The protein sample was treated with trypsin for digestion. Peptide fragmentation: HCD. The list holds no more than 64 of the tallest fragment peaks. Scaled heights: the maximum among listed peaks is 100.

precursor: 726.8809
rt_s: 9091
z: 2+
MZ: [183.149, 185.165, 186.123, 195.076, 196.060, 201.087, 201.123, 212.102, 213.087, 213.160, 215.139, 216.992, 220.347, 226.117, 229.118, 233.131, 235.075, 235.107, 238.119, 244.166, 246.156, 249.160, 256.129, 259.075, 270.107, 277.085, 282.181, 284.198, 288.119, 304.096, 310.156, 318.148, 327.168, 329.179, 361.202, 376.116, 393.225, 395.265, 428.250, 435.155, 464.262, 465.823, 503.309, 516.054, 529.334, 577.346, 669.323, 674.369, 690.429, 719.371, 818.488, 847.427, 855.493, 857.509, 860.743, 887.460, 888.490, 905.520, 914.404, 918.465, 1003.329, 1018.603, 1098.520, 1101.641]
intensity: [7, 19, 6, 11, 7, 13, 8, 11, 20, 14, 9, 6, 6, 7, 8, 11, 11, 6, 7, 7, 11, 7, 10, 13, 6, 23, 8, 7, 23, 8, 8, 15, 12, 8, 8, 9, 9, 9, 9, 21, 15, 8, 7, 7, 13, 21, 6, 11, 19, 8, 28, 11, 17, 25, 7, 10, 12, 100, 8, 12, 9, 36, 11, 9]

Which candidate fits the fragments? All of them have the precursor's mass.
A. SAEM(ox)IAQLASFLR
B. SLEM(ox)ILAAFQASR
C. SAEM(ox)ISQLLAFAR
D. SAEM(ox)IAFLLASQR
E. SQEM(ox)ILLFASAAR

SAEM(ox)ISQLLAFAR (C). Matched fragment ions of the b and y series: 4 for A, 1 for B, 10 for C, 4 for D and 1 for E.

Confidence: 99%
Interpreted peaks: y2 +AR = 246.156 | y3 +F = 393.225 | y4 +A = 464.262 | y5 +L = 577.346 | y6 +L = 690.429 | y7 +Q = 818.488 | y8 +S = 905.520 | y9 +I = 1018.603 | b3 +SAE = 288.119 | b4 +M(ox) = 435.155 | y8-NH3 = 888.490 | y10-CH4SO = 1101.641 | b3-H2O = 270.107 | internal ISQ = 329.179
Further peaks fit a co-eluting peptide: M(ox)AVIELVDYAEAPSAAPVVSK/3 at m/z 726.05, with b3 = 318.148 | y5 = 529.334 | y9 = 855.493 | b8 = 887.460